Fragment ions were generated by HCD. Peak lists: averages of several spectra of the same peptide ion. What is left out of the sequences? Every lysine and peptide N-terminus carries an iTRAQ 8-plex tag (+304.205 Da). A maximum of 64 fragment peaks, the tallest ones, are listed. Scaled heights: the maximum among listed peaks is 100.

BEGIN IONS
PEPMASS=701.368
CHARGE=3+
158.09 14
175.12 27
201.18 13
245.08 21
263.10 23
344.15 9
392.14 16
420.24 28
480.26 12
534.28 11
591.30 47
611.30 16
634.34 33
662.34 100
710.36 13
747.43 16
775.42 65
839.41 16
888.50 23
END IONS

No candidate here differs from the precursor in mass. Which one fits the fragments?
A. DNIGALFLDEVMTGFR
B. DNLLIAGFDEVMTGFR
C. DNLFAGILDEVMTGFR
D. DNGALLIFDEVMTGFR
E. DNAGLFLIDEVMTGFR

The answer is D, DNGALLIFDEVMTGFR.

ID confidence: 99%
Fragment annotation: y1 (175.12), y4 (480.26), y5 (611.30), y6 (710.36), y7 (839.41), b1 (420.24), b2 (534.28), b3 (591.30), b4 (662.34), b5 (775.42), b6 (888.50), y1-NH3 (158.09), a4 (634.34), a5 (747.43), int. DE (245.08), int. FD (263.10), int. DEV (344.15), int. FDE (392.14)